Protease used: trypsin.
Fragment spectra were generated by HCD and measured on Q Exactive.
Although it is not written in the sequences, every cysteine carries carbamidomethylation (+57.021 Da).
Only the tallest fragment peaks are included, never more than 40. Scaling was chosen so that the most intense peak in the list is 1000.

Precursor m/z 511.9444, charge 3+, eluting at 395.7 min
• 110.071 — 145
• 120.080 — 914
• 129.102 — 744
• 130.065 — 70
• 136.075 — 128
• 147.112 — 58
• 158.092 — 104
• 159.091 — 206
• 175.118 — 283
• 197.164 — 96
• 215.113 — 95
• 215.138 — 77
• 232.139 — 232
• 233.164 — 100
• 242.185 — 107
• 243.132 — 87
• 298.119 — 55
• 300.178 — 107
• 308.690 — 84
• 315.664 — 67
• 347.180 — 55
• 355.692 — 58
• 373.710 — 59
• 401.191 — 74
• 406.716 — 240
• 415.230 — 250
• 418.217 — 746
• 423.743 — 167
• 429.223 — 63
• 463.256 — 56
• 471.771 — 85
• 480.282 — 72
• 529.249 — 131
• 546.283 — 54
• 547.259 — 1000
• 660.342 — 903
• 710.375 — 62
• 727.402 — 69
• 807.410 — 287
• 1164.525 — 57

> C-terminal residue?
Arginine, symbol R.

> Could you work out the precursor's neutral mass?
1532.811 Da, calculated as (m/z − 1.00728) × 3.

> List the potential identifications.
* KLKDNQFLEWGR: 99%

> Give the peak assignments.
immonium F = 120.080, y1-NH3 = 158.092, immonium W = 159.091, y1 = 175.118, y2-NH3 = 215.113, internal-LE-CO = 215.138, y2 = 232.139, b2 = 242.185, internal-LE = 243.132, b5++ = 300.178, b6-NH3++ = 355.692, y3-NH3 = 401.191, y3 = 418.217, b7-NH3++ = 429.223, y4-H2O = 529.249, y4 = 547.259, y5 = 660.342, b6-NH3 = 710.375, b6 = 727.402, y6 = 807.410, y9 = 1164.525

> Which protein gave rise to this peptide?
MAGUK p55 subfamily member 2 (TRIADDRAFT_63748, B3RRY4, Trichoplax adhaerens), residues 423 to 434.